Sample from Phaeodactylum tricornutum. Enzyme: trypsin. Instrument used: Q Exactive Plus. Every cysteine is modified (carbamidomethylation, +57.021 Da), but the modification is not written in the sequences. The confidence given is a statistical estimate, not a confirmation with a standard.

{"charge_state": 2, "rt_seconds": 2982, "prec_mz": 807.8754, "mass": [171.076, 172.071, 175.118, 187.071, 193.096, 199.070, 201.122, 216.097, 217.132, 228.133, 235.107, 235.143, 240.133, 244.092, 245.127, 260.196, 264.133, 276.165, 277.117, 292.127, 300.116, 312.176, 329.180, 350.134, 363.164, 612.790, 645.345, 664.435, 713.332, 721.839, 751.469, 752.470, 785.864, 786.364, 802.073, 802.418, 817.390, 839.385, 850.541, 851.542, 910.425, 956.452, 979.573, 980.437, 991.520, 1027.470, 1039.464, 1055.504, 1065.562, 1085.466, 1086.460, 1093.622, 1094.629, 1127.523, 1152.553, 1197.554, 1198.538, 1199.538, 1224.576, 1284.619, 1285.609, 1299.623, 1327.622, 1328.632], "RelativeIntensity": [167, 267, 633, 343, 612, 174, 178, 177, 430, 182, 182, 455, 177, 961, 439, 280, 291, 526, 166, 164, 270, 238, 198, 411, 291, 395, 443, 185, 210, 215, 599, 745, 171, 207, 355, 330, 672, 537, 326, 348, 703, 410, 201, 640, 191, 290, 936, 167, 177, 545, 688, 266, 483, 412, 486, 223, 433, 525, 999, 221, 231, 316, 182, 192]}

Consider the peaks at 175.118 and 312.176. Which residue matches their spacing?
The observed gap, 137.058, agrees with the residue mass of histidine (H), 137.059.

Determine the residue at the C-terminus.
Arginine (R).

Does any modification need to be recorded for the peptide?
None.

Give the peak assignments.
175.118: y1 +R
312.176: y2 +H
645.345: y5 +YAV
817.390: y7 +GD
1127.523: y9 +FY
1224.576: y10 +P
612.790: y10²⁺
244.092: b3 +AGD
216.097: a3
350.134: int. DYA

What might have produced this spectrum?
1. AGDFPFYGDYAVHR - very likely, 90%

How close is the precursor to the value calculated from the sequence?
The error is +6.2 ppm relative to the theoretical m/z of 807.8704.

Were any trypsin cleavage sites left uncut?
The peptide contains none.

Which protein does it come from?
Uncharacterized protein (PTTT1_LOCUS40719, A0A8J9SDX5), residues 472 to 485.

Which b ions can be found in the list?
b3.